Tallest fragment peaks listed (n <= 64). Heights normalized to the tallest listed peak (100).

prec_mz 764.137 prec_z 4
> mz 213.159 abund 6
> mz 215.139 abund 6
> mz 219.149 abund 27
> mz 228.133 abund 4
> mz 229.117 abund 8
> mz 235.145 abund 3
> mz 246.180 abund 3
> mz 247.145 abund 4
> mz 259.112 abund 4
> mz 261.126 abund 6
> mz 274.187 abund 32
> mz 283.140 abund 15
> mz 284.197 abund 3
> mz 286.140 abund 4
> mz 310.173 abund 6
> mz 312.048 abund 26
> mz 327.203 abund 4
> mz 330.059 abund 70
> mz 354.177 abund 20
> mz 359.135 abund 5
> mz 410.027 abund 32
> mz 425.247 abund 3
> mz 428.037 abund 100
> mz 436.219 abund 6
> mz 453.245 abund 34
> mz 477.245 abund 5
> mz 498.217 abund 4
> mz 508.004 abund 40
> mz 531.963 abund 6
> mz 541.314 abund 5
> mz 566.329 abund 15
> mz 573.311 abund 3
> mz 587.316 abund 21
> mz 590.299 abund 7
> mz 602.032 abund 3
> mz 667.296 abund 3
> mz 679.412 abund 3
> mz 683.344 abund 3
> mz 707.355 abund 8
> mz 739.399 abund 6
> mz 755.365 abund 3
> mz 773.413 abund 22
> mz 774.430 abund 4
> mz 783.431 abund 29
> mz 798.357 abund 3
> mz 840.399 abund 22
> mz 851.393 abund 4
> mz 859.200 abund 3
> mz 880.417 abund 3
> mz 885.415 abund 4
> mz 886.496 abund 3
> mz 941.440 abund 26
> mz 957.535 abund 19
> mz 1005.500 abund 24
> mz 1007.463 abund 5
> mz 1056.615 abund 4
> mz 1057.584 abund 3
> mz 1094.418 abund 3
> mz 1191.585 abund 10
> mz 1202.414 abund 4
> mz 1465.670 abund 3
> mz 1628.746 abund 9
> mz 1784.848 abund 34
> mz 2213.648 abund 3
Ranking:
1. FVPGQAVILTGWGVGENHWGGLATEAC(cam)VK [probable, 90%]
Mods: carbamidomethylation on C27
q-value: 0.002
Marked peaks: 219.149 is a2, 246.180 is y2, 247.145 is b2, 354.177 is y6²⁺, 477.245 is y4, 1005.500 is y10, 1191.585 is y11, 1628.746 is y15, 1784.848 is y17

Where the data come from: The sample was digested using trypsin.